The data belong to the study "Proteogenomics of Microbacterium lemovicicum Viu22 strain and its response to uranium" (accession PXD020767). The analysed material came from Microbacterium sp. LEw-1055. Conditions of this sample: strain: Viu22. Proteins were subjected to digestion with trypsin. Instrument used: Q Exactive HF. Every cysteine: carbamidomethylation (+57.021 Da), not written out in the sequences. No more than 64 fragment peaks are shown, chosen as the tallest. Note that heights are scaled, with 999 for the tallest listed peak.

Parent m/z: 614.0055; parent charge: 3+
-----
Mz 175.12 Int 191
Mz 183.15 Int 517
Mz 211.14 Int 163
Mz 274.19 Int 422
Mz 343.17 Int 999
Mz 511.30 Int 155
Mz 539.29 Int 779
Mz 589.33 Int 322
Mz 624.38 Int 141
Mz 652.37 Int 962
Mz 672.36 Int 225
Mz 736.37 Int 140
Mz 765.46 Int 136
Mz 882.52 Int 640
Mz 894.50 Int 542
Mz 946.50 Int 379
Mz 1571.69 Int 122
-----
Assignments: 175.12 y1 +R | 274.19 y2 +V | 589.33 y5 +SVE | 736.37 y6 +M(+15.99) | 946.50 y8 +PL | 343.17 b3 +RAD | 539.29 b5 +PV | 652.37 b6 +I | 765.46 b7 +L | 894.50 b8 +E | 672.36 y6-CH4SO | 511.30 a5 | 624.38 a6 | 183.15 internal PL-CO | 211.14 internal PL
Interpretation: RADPVILEPLM(+15.99)SVEVR [high]
Neutral mass: 1838.995 Da